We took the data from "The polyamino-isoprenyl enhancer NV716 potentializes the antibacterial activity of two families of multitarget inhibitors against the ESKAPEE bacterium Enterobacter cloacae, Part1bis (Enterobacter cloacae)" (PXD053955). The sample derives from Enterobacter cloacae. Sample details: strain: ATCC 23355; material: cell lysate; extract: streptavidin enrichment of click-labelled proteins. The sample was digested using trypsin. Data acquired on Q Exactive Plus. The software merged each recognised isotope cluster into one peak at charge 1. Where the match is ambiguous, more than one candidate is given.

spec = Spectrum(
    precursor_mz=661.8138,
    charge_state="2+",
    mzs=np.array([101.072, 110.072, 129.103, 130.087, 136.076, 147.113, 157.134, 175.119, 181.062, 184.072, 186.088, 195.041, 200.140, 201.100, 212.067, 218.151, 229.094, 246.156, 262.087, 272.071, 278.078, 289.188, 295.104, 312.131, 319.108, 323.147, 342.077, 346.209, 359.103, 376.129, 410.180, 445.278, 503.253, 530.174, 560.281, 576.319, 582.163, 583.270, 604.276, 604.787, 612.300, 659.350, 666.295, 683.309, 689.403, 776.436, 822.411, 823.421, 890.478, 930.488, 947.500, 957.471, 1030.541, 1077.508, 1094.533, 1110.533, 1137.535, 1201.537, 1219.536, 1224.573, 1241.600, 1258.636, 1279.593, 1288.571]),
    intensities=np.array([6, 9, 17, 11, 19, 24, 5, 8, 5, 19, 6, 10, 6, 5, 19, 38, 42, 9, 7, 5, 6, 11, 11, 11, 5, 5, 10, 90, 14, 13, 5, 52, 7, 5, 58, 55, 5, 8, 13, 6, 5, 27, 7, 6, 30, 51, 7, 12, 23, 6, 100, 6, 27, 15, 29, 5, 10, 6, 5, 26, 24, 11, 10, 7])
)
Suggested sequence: NNM[+15.9949]GNSLMVGAAK
Confidence: high
Other candidates: none in contention
Mods: oxidation on M3
Elemental formula: C52H91N17O19S2
Theoretical neutral mass: 1321.6119 Da
Error: +0.9 ppm
Explained intensity: 63%
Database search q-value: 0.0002
Measured neutral mass: 1321.613 Da
Residues whose order the peaks leave open: none
Fragment matches: y10 at 947.500, y4 at 346.209, y6 at 576.319, y5 at 445.278, y8 at 776.436, b2 at 229.094, y2 at 218.151, y7 at 689.403, y11 at 1094.533, y11-CH4SO at 1030.541, y1 at 147.113, y9 at 890.478, b2-NH3 at 212.067, y1-H2O at 129.103, y11-NH3 at 1077.508, b3-NH3 at 359.103, b3 at 376.129, b3-CH4SO at 312.131, y1-NH3 at 130.087, y3 at 289.188, int. NM[+15.9949] at 262.087, y12^2+ at 604.787, y2-H2O at 200.140, b7-CH4SO at 683.309, a2 at 201.100, int. NM[+15.9949]G at 319.108